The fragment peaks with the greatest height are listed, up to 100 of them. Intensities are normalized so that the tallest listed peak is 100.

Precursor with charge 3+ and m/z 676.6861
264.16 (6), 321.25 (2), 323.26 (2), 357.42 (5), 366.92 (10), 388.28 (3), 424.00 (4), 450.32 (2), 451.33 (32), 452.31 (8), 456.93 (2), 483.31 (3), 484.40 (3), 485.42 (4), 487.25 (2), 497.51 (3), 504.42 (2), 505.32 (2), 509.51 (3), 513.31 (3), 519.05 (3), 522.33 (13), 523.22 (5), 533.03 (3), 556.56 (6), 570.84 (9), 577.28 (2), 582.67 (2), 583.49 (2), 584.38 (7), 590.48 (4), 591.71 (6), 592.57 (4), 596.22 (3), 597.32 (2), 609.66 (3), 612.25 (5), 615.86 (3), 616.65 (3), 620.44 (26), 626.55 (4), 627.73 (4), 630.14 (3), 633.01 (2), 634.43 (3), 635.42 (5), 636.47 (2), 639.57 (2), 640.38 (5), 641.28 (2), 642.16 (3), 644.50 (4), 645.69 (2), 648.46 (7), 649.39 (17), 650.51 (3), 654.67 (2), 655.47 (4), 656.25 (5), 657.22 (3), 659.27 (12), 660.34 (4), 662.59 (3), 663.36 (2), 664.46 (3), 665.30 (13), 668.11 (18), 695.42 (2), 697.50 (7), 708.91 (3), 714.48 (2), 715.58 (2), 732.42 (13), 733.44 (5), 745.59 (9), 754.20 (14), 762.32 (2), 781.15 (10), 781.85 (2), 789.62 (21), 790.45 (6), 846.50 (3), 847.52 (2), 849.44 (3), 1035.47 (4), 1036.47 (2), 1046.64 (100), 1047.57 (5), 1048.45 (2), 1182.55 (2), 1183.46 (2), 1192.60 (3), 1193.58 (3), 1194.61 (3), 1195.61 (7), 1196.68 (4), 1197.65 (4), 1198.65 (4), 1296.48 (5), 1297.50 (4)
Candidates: {"(tmtpro)-GGNNDSWM(ox)NPLAK(tmtpro)": "secure, 99%"}
Modified residues: a TMTpro tag on the N-terminus, oxidation on M8 and a TMTpro tag on K13
Elemental formula: C75[13C]14H140N20[15N]4O27S
Intensity explained: 26%
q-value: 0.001
Protein's organism: Homo sapiens
Peak assignments: {"y1": 451.33, "y2": 522.33, "y3": 635.42, "y4": 732.42, "y4^2": 366.92, "y5": 846.50, "b5": 762.32, "b6": 849.44, "b7": 1035.47, "b8": 1182.55, "b9": 1296.48, "b11^2": 754.20, "b12^2": 789.62, "y4-18": 714.48, "y1+i": 452.31, "y2+i": 523.22, "y3+i": 636.47, "y4+i": 733.44, "y5+i": 847.52, "b7+i": 1036.47, "b9+i": 1297.50}

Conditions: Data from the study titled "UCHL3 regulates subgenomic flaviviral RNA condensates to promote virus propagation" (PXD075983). Source organism: Homo sapiens. Experimental condition: strain: HEK293; material: streptavidin pulldown of cell lysate; extract: biotinylated proteins (BASU proximity labelling, streptavidin enrichment); mixed conditions: ZIKV sfRNA-BoxB or control RNA motif, Zika virus or mock infection. The digestion used trypsin. Fragmentation: CID; instrument: Q Exactive HF. Fragment masses are of low resolution, good to about 0.5 m/z.